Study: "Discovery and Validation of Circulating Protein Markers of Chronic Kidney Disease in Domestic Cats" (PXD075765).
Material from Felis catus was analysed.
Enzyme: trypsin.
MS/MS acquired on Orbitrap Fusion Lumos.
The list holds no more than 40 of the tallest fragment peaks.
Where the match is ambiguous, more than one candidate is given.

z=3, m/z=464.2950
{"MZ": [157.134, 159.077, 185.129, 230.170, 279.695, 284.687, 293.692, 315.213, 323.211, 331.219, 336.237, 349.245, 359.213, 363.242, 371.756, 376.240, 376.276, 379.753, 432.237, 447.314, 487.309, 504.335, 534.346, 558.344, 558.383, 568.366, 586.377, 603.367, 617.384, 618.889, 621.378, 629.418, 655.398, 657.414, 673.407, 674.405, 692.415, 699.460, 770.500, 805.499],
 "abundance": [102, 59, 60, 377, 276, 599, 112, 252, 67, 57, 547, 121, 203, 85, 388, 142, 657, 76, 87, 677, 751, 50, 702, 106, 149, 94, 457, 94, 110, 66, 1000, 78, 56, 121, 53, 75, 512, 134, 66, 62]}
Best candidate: EK(tmt)VLASSAK(tmt)
ID confidence: 98%
Modifications: a TMT 6/10/11-plex tag on K2 and a TMT 6/10/11-plex tag on K9
Formula: C56[13C]8H113N13[15N]2O18
Precursor mass error: +2.5 ppm
Explained intensity: 70%
Bonds covered: 7 of 8
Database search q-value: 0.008
Protein: Albumin (ALB, P49064)
Position in protein: 211-219
Observed mass: 1389.863 Da
Peak labels: 376.276: y1; 447.314: y2; 534.346: y3; 621.378: y4; 692.415: y5; 805.499: y6; 487.309: b2; 586.377: b3; 293.692: b3^2; 699.460: b4; 770.500: b5; 603.367: y4-H2O; 674.405: y5-H2O; 568.366: b3-H2O; 284.687: b3-H2O^2; 558.383: a3; 157.134: int LA-CO; 159.077: int AS; 185.129: int LA; 230.170: cleaved tag